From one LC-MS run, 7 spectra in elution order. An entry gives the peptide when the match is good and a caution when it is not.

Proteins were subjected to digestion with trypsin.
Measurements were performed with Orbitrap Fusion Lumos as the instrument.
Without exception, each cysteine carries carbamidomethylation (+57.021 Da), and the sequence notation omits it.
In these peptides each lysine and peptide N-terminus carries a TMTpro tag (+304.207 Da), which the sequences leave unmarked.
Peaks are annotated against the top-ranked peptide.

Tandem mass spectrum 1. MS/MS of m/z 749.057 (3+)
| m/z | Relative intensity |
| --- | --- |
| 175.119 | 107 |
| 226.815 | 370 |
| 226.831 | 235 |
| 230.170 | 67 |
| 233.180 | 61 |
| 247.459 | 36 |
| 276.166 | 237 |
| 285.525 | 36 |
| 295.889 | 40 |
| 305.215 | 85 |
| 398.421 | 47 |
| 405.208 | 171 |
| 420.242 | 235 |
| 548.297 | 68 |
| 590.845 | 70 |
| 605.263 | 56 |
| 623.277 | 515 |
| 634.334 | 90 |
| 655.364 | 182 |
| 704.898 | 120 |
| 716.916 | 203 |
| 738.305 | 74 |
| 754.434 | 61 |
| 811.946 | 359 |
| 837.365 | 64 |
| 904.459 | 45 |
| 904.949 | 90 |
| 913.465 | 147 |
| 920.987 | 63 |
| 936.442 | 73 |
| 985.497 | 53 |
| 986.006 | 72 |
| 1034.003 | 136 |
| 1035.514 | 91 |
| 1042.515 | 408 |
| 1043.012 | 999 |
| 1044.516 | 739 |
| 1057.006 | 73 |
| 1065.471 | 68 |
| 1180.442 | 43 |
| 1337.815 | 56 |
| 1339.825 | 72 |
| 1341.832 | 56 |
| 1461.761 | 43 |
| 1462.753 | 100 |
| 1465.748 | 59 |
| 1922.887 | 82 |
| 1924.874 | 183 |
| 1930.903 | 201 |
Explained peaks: y1 (175.119); y2 (276.166); y3 (405.208); y4 (623.277); y5 (738.305); y6 (837.365); y7 (936.442); y12²⁺ (913.465); b1 (420.242); b2 (548.297); b5²⁺ (590.845); b6²⁺ (655.364); b7²⁺ (704.898); b8²⁺ (754.434); b9²⁺ (811.946); b10²⁺ (920.987); b11²⁺ (985.497); y4-H2O (605.263); y12-H2O²⁺ (904.459); y12-NH3²⁺ (904.949); intact tag (305.215); b11²⁺+i (986.006)
Rank 1: DQAEKEVVDW(diox)ETR
Posterior probability: 0.90

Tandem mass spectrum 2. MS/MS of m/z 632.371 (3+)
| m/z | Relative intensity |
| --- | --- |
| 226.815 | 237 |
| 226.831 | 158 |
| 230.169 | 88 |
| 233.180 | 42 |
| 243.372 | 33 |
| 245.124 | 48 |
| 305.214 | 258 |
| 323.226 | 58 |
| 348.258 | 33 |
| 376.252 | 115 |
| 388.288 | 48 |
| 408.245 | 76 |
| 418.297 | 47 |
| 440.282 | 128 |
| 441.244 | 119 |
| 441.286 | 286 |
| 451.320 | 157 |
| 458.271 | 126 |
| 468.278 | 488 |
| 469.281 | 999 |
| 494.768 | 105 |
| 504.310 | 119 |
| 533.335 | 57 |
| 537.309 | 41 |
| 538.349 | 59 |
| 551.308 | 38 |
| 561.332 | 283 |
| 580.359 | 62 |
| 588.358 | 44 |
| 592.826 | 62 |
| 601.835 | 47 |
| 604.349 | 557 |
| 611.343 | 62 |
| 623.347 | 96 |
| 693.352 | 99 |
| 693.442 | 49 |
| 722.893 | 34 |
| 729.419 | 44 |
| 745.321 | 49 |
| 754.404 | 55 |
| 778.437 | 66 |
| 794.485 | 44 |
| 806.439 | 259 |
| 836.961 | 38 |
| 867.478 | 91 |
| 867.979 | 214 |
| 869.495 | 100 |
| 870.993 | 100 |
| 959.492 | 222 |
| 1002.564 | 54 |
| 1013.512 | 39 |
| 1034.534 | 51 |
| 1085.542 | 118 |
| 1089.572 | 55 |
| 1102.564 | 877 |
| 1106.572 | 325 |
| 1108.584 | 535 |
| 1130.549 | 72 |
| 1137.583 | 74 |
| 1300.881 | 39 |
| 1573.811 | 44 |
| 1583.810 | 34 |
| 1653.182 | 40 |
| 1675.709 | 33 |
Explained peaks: y1 (451.320); y2 (580.359); y3 (693.442); y4 (794.485); b5²⁺ (494.768); b6²⁺ (551.308); b7²⁺ (601.835); b9²⁺ (722.893); b7-H2O²⁺ (592.826); intact tag (305.214)
Rank 1: RHEAW(kyn)ITLEK
Posterior probability: 0.35
Not ruled out: other, probability 0.65

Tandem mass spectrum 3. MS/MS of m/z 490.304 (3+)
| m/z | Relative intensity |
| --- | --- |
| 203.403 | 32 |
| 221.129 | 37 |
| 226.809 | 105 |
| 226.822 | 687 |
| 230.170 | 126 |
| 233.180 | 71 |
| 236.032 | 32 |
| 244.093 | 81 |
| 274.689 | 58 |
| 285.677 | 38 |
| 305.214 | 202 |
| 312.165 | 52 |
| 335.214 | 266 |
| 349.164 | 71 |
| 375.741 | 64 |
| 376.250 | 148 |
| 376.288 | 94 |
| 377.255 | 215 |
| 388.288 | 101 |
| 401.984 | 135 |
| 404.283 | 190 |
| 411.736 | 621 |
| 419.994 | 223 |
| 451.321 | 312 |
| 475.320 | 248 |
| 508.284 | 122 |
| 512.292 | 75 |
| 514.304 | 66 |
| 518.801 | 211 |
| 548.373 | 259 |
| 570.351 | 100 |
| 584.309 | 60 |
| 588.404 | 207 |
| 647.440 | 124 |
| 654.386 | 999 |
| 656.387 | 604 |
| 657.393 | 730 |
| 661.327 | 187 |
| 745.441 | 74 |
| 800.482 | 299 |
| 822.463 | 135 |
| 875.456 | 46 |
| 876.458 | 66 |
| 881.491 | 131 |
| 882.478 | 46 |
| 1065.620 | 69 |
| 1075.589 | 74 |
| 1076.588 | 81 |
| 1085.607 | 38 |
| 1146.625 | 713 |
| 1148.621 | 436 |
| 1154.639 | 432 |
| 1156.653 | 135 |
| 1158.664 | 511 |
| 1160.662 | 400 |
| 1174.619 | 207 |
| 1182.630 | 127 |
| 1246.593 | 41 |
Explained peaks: y1 (451.321); y2 (548.373); y2²⁺ (274.689); y3 (647.440); y5 (881.491); y7 (1065.620); b1 (404.283); b2 (475.320); b3 (588.404); b5 (822.463); a1 (376.288); intact tag (305.214)
Rank 1: VALPDVPK plus a sodium ion in place of a proton (+21.982 Da), site not determined
Posterior probability: 0.90

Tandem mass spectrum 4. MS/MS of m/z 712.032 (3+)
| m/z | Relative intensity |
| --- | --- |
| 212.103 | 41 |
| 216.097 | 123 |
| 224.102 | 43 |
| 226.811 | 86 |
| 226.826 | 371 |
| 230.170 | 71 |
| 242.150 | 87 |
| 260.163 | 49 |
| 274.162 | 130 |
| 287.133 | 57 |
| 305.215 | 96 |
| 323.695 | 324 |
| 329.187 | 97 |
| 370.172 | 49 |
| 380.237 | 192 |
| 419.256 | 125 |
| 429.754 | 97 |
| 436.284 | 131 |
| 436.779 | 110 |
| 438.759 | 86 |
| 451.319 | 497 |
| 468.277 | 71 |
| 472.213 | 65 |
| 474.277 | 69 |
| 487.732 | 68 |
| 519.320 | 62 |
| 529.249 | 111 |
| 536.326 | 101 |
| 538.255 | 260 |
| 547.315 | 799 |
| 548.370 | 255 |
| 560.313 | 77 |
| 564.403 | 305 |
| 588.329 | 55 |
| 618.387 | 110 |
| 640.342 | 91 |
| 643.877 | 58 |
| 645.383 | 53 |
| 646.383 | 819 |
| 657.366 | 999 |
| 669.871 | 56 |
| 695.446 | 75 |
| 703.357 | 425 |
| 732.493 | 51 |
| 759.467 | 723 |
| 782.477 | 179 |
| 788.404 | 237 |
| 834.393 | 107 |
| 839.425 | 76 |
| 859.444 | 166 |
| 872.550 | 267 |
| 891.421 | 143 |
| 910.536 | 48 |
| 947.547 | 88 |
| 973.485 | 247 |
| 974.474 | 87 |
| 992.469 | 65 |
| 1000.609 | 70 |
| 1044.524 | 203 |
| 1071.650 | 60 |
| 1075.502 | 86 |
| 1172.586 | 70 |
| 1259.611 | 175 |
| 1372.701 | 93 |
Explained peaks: y1 (451.319); y2 (564.403); y3 (695.446); y4 (782.477); y5 (910.536); b3 (588.329); b4 (703.357); b5 (834.393); b6 (891.421); b7 (992.469); b8-H2O (1075.502); intact tag (305.215)
Rank 1: S(fo)PADMGTTMQSMLK
Posterior probability: 0.85
Not ruled out: other, probability 0.15

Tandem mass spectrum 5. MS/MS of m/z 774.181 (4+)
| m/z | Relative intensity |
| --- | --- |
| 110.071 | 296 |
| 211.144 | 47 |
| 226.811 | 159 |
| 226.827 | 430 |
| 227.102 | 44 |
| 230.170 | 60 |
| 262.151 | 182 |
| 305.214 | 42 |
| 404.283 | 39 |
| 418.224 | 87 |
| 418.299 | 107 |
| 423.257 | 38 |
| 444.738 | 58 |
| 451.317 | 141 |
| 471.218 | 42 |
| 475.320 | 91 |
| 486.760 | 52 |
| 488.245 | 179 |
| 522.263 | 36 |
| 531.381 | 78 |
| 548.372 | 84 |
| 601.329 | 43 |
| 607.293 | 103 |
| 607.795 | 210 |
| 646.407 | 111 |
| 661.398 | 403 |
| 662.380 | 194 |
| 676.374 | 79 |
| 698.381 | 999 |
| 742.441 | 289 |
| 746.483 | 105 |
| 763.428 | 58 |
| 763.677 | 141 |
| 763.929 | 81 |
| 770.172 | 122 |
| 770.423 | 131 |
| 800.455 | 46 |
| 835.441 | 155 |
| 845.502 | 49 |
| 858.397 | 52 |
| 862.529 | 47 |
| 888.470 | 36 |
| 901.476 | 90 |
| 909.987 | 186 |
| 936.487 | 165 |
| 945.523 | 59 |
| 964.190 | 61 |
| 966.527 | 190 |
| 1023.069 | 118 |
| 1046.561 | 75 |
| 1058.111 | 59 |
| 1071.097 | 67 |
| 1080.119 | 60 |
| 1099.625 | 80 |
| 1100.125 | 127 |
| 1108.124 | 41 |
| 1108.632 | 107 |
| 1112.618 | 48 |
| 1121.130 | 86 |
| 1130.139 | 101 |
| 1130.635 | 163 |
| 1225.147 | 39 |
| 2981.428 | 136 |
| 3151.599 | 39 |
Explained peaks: y2 (262.151); y4 (488.245); y5 (601.329); y6 (698.381); y7 (835.441); y7²⁺ (418.224); y8 (936.487); y18²⁺ (1046.561); b1 (418.299); b2 (531.381); b3 (646.407); b13²⁺ (909.987); b14²⁺ (966.527); b15²⁺ (1023.069); b17²⁺ (1130.139); y4-NH3 (471.218); b13-NH3²⁺ (901.476); b16-NH3²⁺ (1071.097); b17-H2O²⁺ (1121.130); PL internal (211.144); PE internal (227.102); imm H (110.071); intact tag (305.214); b17²⁺+i (1130.635)
Rank 1: LLDQ(deam)ARYSSRPPEILLTHPLPESR
Posterior probability: 0.60
Not ruled out: LLDQAR(cit)YSSRPPEILLTHPLPESR, probability 0.25; other, probability 0.15

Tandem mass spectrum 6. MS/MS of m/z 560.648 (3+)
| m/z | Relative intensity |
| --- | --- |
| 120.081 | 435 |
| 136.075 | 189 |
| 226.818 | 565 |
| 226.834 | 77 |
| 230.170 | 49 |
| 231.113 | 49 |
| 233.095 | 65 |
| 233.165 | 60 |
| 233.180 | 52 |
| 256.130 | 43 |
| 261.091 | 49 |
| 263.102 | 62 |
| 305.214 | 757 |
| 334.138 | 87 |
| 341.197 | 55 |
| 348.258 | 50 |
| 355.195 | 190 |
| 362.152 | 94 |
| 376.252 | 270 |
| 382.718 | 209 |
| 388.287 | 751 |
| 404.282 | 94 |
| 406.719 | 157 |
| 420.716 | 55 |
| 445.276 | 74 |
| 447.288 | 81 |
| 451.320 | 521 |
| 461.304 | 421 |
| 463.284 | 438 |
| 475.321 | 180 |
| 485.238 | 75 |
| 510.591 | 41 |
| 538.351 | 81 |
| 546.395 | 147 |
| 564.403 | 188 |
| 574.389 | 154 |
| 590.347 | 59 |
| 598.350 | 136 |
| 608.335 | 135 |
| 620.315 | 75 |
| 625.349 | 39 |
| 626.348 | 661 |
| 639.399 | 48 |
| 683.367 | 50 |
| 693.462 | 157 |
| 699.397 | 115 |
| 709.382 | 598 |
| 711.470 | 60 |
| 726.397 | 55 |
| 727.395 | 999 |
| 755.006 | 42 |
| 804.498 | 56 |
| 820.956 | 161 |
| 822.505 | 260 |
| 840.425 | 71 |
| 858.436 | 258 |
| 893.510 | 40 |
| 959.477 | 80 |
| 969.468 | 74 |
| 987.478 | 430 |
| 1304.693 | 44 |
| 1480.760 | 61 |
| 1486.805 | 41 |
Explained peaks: no ion series assigned
Rank 1: not identified

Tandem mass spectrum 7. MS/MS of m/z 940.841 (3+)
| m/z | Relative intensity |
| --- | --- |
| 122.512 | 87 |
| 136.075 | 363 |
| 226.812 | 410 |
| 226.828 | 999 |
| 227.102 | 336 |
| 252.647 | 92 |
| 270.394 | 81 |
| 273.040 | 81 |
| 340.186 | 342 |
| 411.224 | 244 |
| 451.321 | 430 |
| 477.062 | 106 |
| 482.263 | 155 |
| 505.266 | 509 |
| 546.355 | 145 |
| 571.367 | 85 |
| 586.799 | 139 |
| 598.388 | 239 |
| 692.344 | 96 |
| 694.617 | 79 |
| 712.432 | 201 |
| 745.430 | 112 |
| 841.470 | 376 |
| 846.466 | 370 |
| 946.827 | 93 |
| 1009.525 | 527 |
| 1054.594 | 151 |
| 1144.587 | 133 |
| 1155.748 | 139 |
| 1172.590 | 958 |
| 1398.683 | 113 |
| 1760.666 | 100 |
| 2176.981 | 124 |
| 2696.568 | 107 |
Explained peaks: y1 (451.321); y2 (598.388); y3 (712.432); y4 (841.470); y6 (1054.594); b2 (546.355); b5 (846.466); b6 (1009.525); b7 (1172.590); b9 (1398.683); PE internal (227.102); PEL internal (340.186); PELA internal (411.224); PELAA internal (482.263); imm Y (136.075)
Rank 1: QIT(fo)GNYYPELAALNVENFK
Posterior probability: 0.85
Not ruled out: other, probability 0.15